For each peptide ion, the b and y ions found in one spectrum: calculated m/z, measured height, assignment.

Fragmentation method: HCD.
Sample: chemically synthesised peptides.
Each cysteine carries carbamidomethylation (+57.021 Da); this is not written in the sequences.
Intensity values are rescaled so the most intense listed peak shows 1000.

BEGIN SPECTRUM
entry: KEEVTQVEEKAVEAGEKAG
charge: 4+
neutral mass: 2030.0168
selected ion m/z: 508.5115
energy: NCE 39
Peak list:
147.076=215 y2
231.121=88 y5++
258.145=572 b2
275.171=763 y3
294.155=102 b5++
387.187=590 b3
404.214=182 y4
461.235=656 y5
480.261=169 y10++
486.256=1000 b4
532.273=574 y6
543.277=97 b15+++
544.783=122 y11++
587.304=354 b5
600.809=117 b10++
636.328=182 b11++
661.315=299 y7
715.362=482 b6
760.384=276 y8
814.430=196 b7
831.421=263 y9
943.473=103 b8
1072.516=132 b9
END SPECTRUM

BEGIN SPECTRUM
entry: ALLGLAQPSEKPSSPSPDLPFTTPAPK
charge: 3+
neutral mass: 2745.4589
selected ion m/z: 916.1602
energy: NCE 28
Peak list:
147.113=106 y1
185.128=309 b2
244.166=300 y2
298.213=112 b3
355.234=434 b4
412.255=178 y4
429.740=79 y8++
468.318=153 b5
539.355=114 b6
592.322=82 y11++
667.414=211 b7
684.364=231 y13++
771.396=102 y15++
858.472=426 y8
971.556=181 y9
1040.533=1000 y20++
1104.563=241 y21++
1140.081=321 y22++
1183.636=146 y11
1225.134=179 y24++
1281.676=161 y25++
1367.721=133 y13
1638.837=153 y16
END SPECTRUM

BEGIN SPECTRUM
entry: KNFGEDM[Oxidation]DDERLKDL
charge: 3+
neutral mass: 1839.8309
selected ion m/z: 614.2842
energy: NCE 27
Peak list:
132.102=131 y1
243.145=126 b2
247.129=410 y2
322.708=66 y5++
346.156=15 b6++
375.224=113 y3
387.229=682 y6++
390.214=113 b3
419.674=24 b7++
444.743=209 y7++
447.235=21 b4
488.308=39 y4
502.256=16 y8++
534.701=20 b9++
575.774=241 y9++
576.278=203 b5
633.288=135 y10++
644.409=50 y5
677.272=102 b11++
691.305=261 b6
697.809=46 y11++
726.320=421 y12++
733.814=163 b12++
773.452=113 y6
797.862=526 b13++
799.854=656 y13++
838.340=41 b7
855.375=190 b14++
856.875=1000 y14++
888.479=94 y7
953.367=75 b8
1003.505=97 y8
1068.394=189 b9
1150.541=42 y9
1265.568=33 y10
1451.632=43 y12
END SPECTRUM

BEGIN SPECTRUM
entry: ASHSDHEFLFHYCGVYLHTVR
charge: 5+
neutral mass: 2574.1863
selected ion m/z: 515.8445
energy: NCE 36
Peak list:
159.076=80 b2
175.119=378 y1
256.651=331 y4++
274.187=195 y2
296.135=61 b3
313.193=86 y5++
318.130=136 b6++
375.235=1000 y3
382.652=206 b7++
394.724=44 y6++
456.186=147 b8++
472.769=50 y8++
498.194=56 b5
512.294=961 y4
625.378=404 y5
634.316=82 y10++
635.253=53 b6
654.791=51 b11++
702.846=80 y11++
736.323=46 b12++
764.296=47 b7
788.441=509 y6
844.849=68 b14++
887.510=53 y7
911.364=48 b8
944.531=241 y8
1024.448=219 b9
1104.562=235 y9
1171.517=56 b10
1267.625=161 y10
END SPECTRUM

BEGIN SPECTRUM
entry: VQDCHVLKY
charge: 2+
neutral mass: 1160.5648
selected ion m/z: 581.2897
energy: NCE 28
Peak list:
182.081=198 y1
228.134=587 b2
310.176=712 y2
320.629=14 b5++
343.161=138 b3
370.163=47 b6++
410.213=35 y6++
423.260=223 y3
426.705=36 b7++
467.726=80 y7++
490.753=299 b8++
503.192=35 b4
522.329=109 y4
531.755=476 y8++
640.251=382 b5
659.388=68 y5
739.319=618 b6
819.418=201 y6
852.403=848 b7
934.445=1000 y7
980.498=57 b8
1062.504=190 y8
END SPECTRUM

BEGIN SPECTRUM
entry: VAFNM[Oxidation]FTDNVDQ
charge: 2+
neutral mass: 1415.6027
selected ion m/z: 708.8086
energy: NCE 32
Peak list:
147.076=872 y1
171.113=95 b2
262.103=1000 y2
318.181=32 b3
432.224=22 b4
579.260=138 b5
691.289=19 y6
726.328=88 b6
827.376=33 b7
942.403=98 b8
985.393=50 y8
1056.446=165 b9
1155.514=98 b10
END SPECTRUM

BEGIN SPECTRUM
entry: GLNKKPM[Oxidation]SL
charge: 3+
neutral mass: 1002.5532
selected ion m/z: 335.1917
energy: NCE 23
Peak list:
132.102=233 y1
171.113=431 b2
393.221=137 b7++
417.231=1000 y7++
436.737=312 b8++
591.317=125 y5
END SPECTRUM

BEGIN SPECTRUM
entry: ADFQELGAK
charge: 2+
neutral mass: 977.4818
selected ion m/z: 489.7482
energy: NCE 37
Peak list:
147.113=439 y1
187.071=447 b2
194.631=3 y4++
218.150=264 y2
275.171=1000 y3
323.182=16 y6++
334.140=42 b3
388.255=805 y4
396.716=43 y7++
454.230=16 y8++
462.198=19 b4
517.298=616 y5
591.241=7 b5
645.357=338 y6
761.346=4 b7
792.425=249 y7
907.452=91 y8
END SPECTRUM

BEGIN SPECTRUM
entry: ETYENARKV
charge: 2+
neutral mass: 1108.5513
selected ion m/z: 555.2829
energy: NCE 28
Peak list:
118.086=18 y1
231.098=280 b2
246.181=97 y2
294.185=40 y5++
358.706=118 y6++
394.161=56 b3
402.282=128 y3
440.238=1000 y7++
473.319=262 y4
490.762=612 y8++
496.743=423 b8++
523.203=47 b4
587.362=806 y5
637.246=16 b5
716.405=848 y6
864.385=82 b7
879.468=981 y7
980.516=72 y8
992.480=58 b8
END SPECTRUM